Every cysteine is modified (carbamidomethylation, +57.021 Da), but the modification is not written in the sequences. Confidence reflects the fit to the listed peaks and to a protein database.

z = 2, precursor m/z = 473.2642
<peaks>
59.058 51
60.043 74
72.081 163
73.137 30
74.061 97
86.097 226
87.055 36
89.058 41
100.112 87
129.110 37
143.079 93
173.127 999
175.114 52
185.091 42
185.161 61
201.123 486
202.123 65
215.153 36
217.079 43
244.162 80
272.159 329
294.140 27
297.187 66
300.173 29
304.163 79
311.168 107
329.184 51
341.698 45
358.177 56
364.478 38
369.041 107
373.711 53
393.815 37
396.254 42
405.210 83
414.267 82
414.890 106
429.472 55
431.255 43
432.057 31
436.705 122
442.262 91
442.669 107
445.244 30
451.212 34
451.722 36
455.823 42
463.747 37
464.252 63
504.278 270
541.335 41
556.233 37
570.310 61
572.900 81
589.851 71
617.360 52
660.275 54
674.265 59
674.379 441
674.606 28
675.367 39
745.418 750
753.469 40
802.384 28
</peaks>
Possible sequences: no reliable match
Observed mass: 944.514 Da

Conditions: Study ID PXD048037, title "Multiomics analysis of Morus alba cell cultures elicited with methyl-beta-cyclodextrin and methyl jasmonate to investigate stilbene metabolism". The sample derives from Morus alba. Conditions of this sample: material: suspension culture cells; extract: total protein, phenol extraction, tryptic digest. Digested with trypsin. Fragmentation by CID; spectra measured on 6550 iFunnel Q-TOF LC/MS.